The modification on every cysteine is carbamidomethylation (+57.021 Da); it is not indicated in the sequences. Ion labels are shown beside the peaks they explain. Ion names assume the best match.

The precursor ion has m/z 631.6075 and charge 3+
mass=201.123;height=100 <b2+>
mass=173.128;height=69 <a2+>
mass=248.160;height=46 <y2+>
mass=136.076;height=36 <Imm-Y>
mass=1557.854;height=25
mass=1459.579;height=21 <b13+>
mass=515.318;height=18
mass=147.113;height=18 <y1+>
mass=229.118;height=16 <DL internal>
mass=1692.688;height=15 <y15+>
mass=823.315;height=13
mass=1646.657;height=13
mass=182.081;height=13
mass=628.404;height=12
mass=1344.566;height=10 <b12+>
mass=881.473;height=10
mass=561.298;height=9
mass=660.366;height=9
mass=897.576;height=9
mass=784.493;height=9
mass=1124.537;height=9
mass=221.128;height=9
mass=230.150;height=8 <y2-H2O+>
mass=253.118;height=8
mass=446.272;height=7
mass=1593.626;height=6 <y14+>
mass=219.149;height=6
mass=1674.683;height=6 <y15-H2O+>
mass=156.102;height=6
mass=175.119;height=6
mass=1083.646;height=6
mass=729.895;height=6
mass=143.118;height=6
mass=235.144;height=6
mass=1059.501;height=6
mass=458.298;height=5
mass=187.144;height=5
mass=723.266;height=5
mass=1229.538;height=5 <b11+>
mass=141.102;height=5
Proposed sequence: SIVDLYTGNVEDDADTK with a calcium ion in place of two protons (+37.947 Da) (unlocalised)
Reliability: tentative, 40%
Measured neutral mass: 1891.801 Da

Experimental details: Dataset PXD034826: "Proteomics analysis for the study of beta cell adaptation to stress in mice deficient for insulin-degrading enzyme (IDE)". Biological source: Mus musculus. Conditions of this sample: strain: NOD; material: pancreatic islets. The protease used was trypsin. Instrument | timsTOF. Charge deconvolution was applied to those fragments whose charge was readable.